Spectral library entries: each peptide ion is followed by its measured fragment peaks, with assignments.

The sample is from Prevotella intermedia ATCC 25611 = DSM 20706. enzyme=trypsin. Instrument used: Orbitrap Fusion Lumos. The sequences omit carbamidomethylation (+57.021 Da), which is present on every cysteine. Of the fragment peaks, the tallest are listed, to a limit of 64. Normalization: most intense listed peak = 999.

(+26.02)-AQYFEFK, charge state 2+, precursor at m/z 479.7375
(84.044, 44) <E-H2O immonium>
(84.081, 180) <K-NH3 immonium>
(86.096, 48)
(89.060, 33)
(98.060, 52) <b1>
(101.071, 51) <Q immonium>
(102.055, 49) <E immonium>
(109.065, 34)
(110.060, 45)
(110.084, 44)
(113.060, 37)
(115.087, 936)
(120.081, 466) <F immonium>
(123.080, 46)
(127.087, 67)
(129.102, 507) <y1-H2O>
(130.086, 275) <y1-NH3>
(136.076, 118) <Y immonium>
(147.113, 535) <y1>
(153.092, 28)
(155.081, 210)
(162.092, 41)
(166.050, 82)
(169.086, 27)
(181.097, 73)
(183.077, 280)
(198.124, 598) <a2>
(209.092, 33) <b2-NH3>
(226.119, 999) <b2>
(231.113, 28)
(249.124, 58) <int(FE-CO)>
(273.124, 115)
(276.171, 95) <y2-H2O>
(277.119, 230) <int(FE)>
(283.145, 257) <int(YF-CO)>
(290.150, 36)
(294.182, 992) <y2>
(301.119, 67)
(311.139, 304) <int(YF)>
(318.145, 31)
(344.161, 28)
(372.156, 92) <b3-NH3>
(380.191, 55)
(389.182, 262) <b3>
(405.214, 259) <y3-H2O>
(420.193, 35)
(422.171, 45) <int(YFE-H2O)>
(423.224, 221) <y3>
(424.188, 35) <int(FEF)>
(440.182, 316) <int(YFE)>
(448.188, 40)
(449.704, 45)
(461.221, 30)
(471.224, 126) <precursor-NH3 2+>
(491.230, 74)
(508.255, 42) <a4>
(519.224, 103) <b4-NH3>
(534.271, 29)
(536.252, 60) <b4>
(570.293, 370) <y4>
(587.251, 28) <int(YFEF)>
(648.267, 120) <b5-NH3>
(733.356, 564) <y5>
(844.389, 118) <y6-NH3>
ID confidence: very likely, 85%